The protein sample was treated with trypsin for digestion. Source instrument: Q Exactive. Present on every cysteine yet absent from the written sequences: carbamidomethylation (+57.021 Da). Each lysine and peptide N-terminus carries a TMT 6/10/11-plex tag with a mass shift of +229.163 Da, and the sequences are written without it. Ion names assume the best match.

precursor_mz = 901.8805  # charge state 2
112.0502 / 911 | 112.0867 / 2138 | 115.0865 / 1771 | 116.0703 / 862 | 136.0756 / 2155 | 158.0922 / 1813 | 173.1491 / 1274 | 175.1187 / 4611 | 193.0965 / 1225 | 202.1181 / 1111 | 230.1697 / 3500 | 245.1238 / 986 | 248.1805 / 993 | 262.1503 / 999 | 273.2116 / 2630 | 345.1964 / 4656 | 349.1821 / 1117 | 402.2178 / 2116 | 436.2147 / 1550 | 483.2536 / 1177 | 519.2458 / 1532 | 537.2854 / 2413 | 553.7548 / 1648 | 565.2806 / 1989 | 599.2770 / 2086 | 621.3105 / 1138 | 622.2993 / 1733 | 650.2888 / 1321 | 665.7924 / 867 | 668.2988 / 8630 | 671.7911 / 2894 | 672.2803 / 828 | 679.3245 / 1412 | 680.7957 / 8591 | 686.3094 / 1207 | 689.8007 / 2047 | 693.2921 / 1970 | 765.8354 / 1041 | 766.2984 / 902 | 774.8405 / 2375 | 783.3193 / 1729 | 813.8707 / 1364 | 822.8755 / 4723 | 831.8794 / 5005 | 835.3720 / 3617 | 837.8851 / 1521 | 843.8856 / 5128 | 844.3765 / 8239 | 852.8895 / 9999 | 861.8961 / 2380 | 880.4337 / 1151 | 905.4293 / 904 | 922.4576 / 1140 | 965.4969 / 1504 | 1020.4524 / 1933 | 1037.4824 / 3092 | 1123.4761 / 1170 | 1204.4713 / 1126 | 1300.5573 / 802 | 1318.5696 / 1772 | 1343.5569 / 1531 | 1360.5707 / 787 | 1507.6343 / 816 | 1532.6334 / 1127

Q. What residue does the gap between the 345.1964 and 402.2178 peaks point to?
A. The peaks are 57.0214 apart, matching glycine (G) with residue mass 57.0215.

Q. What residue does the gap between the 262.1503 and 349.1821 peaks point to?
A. Gap 87.0318: serine (S), residue mass 87.0320.

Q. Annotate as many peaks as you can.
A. 112.0867 [immonium R-NH3]; 136.0756 [immonium Y]; 158.0922 [y_1-NH3]; 175.1187 [y_1]; 230.1697 [intact tag]; 245.1238 [y_2-NH3]; 262.1503 [y_2]; 345.1964 [b_1]; 349.1821 [y_3]; 402.2178 [b_2]; 436.2147 [y_4]; 519.2458 [b_8²⁺]; 537.2854 [a_3]; 553.7548 [b_9-H3PO4²⁺]; 565.2806 [b_3]; 599.2770 [y_5]; 622.2993 [b_4]; 668.2988 [y_6-H3PO4]; 679.3245 [b_5]; 680.7957 [y_13-H3PO4²⁺]; 765.8354 [b_13-H3PO4²⁺]; 783.3193 [y_7-H3PO4]; 852.8895 [precursor-H3PO4²⁺]; 905.4293 [b_7-NH3]; 922.4576 [b_7]; 1020.4524 [b_8-NH3]; 1037.4824 [b_8]; 1204.4713 [b_9]

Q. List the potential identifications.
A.
* DGYGGSRDS[+79.9663]YSSSR (confidence 99%)

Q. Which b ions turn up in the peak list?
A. b1, b2, b3, b4, b5, b7, b8 and b9.